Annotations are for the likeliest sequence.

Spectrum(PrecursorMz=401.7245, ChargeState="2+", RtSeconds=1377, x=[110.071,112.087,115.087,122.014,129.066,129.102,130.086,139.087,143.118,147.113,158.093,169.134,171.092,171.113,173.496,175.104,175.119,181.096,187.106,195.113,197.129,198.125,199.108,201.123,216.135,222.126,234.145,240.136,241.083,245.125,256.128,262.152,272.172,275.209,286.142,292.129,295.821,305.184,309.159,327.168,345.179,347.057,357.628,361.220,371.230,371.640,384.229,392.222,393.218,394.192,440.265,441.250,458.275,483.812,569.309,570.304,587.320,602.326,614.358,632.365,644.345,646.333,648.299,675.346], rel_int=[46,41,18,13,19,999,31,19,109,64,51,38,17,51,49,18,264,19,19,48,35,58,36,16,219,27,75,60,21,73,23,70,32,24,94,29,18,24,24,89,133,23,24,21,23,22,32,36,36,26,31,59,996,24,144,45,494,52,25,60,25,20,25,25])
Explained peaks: 175.119 [y(1)]; 272.172 [y(2)]; 458.275 [y(4)]; 587.320 [y(5)]; 216.135 [b(2)]; 345.179 [b(3)]; 158.093 [y(1)-NH3]; 440.265 [y(4)-H2O]; 441.250 [y(4)-NH3]; 569.309 [y(5)-H2O]; 198.125 [b(2)-H2O]; 199.108 [b(2)-NH3]; 327.168 [b(3)-H2O]; 393.218 [prec-NH3++]; 112.087 [imm. R-NH3]
ID: KSEVSPR, probability 0.80 / something else, probability 0.20
Neutral mass: 801.434 Da

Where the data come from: The sample comes from Homo sapiens. Sample details: material: immortalized podocytes, streptavidin pulldown; treatment: BioID bait Rac1; genotype: wild type. The peptides result from digestion with trypsin. MS used: Orbitrap Fusion.